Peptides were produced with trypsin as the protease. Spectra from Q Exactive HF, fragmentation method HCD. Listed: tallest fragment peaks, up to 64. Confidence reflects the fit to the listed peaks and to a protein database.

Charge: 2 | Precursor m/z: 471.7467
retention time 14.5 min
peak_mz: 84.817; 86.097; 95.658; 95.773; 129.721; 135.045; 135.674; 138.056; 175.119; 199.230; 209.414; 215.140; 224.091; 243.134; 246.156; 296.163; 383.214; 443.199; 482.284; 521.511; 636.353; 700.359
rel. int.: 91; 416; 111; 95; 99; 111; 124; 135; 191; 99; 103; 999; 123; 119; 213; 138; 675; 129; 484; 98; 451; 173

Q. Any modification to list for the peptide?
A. Yes. The peptide carries the following: oxidation on M4.

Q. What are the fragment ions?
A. y1 (175.119), y2 (246.156), y3 (383.214), y4 (482.284), y6 (700.359), b2 (243.134), y6-CH4SO (636.353), b3-H2O (296.163), b4-H2O (443.199), a2 (215.140), immonium L/I (86.097)

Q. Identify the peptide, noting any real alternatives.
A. ELAM[Oxidation]VHAR [99%]

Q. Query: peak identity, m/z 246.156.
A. Ion y2 is the peak at m/z 246.156: the last 2 residues (AR), charge 1+.